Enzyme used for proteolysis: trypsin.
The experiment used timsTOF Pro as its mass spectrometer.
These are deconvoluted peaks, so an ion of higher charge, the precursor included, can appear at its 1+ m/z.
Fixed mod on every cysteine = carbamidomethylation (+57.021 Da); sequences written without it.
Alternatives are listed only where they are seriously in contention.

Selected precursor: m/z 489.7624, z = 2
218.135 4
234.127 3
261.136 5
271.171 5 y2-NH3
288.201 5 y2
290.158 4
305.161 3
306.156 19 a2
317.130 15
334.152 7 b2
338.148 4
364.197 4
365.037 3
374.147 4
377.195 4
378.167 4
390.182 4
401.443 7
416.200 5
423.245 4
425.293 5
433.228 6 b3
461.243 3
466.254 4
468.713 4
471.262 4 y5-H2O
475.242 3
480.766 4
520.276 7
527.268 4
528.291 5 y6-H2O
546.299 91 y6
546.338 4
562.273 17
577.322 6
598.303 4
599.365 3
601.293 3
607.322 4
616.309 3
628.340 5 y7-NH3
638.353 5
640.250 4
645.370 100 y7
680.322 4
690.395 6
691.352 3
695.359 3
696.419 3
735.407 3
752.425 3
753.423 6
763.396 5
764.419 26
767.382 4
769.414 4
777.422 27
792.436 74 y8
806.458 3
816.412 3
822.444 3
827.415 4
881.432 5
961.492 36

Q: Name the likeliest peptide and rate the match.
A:
  WFVGGGSIR	highly likely, 95%